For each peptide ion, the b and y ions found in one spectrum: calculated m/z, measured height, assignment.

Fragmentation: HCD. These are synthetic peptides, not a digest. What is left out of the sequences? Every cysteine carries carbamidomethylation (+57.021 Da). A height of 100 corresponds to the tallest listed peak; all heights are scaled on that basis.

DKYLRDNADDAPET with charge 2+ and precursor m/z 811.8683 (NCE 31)
244.129	58.0 b2
407.193	64.0 b3
520.277	30.0 b4
690.307	5.0 y12^2
754.355	19.0 y13^2
1103.460	100.0 y10
1216.544	88.0 y11
1379.607	56.0 y12

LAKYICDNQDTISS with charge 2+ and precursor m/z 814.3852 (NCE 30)
106.050	10.0 y1
185.128	21.0 b2
193.082	100.0 y2
306.166	14.0 y3
313.223	31.0 b3
476.287	72.0 b4
489.739	8.0 b8^2
553.769	26.0 b9^2
589.371	91.0 b5
611.282	30.0 b10^2
661.806	68.0 b11^2
749.401	36.0 b6
761.864	7.0 b13^2
864.428	29.0 b7
978.471	23.0 b8
1106.530	20.0 b9
1221.557	38.0 b10
1322.604	49.0 b11
1435.689	7.0 b12

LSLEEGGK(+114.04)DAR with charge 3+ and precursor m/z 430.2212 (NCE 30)
175.119	26.0 y1
201.123	91.0 b2
246.156	56.0 y2
302.164	13.0 y4^2
330.675	9.0 y5^2
359.186	14.0 y6^2
361.183	40.0 y3
423.707	11.0 y7^2
488.228	17.0 y8^2
522.254	4.0 b9^2
544.770	21.0 y9^2
588.286	25.0 y10^2
603.321	17.0 y4
660.342	35.0 y5
717.364	100.0 y6
846.406	96.0 y7
975.449	66.0 y8

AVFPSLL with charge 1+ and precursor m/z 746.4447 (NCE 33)
171.113	13.0 b2
245.186	22.0 y2
318.181	10.0 b3
332.218	8.0 y3
415.234	3.0 b4
429.271	100.0 y4
502.266	2.0 b5
576.339	31.0 y5
615.350	3.0 b6

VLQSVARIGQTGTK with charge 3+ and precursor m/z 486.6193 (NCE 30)
147.113	9.0 y1
213.160	13.0 b2
248.160	4.0 y2
305.182	4.0 y3
341.218	2.0 b3
406.230	4.0 y4
466.270	6.0 y9^2
515.804	7.0 y10^2
559.320	55.0 y11^2
591.310	4.0 y6
623.349	100.0 y12^2
679.891	42.0 y13^2
704.394	3.0 y7
931.532	4.0 y9
1030.600	2.0 y10
1117.632	4.0 y11

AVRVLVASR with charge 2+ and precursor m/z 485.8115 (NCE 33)
171.113	34.0 b2
175.119	95.0 y1
262.151	6.0 y2
270.187	3.0 b5^2
319.721	2.0 b6^2
327.214	36.0 b3
333.188	24.0 y3
400.759	20.0 y7^2
426.282	8.0 b4
432.257	37.0 y4
450.293	6.0 y8^2
539.366	31.0 b5
545.341	80.0 y5
638.435	54.0 b6
644.409	100.0 y6
709.472	52.0 b7
796.504	37.0 b8

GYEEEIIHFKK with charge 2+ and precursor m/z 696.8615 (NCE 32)
147.113	45.0 y1
221.092	100.0 b2
275.208	35.0 y2
350.135	36.0 b3
422.276	38.0 y3
479.177	12.0 b4
559.335	84.0 y4
586.819	27.0 y9^2
608.220	19.0 b5
668.351	12.0 y10^2
672.419	64.0 y5
721.304	20.0 b6
785.503	41.0 y6
914.546	51.0 y7
971.447	13.0 b8
1043.588	69.0 y8
1118.515	11.0 b9
1172.631	45.0 y9
1246.610	11.0 b10

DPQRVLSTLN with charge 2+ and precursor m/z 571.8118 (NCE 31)
133.061	100.0 y1
213.087	6.0 b2
246.145	41.0 y2
298.661	5.0 b5^2
341.146	3.0 b3
347.193	4.0 y3
355.203	15.0 b6^2
398.719	5.0 b7^2
434.225	9.0 y4
449.243	13.0 b8^2
497.247	9.0 b4
505.785	9.0 b9^2
514.298	3.0 y9^2
596.315	18.0 b5
709.399	54.0 b6
796.431	20.0 b7
897.479	65.0 b8
1010.563	47.0 b9

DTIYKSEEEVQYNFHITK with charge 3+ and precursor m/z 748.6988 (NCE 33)
147.113	25.0 y1
217.082	53.0 b2
248.160	68.0 y2
330.166	31.0 b3
361.245	27.0 y3
380.211	5.0 y6^2
461.743	11.0 y7^2
493.229	16.0 b4
498.303	41.0 y4
525.772	2.0 y8^2
548.246	2.0 b9^2
575.306	2.0 y9^2
621.324	10.0 b5
645.372	28.0 y5
704.349	3.0 y11^2
708.356	9.0 b6
759.415	54.0 y6
812.386	7.0 y13^2
837.399	15.0 b7
876.434	16.0 y14^2
922.478	100.0 y7
942.426	6.0 b15^2
957.965	12.0 y15^2
966.441	30.0 b8
1014.507	6.0 y16^2
1050.537	49.0 y8
1095.484	57.0 b9
1149.605	14.0 y9
1194.552	15.0 b10
1278.648	5.0 y10
1322.611	6.0 b11
1623.765	3.0 y13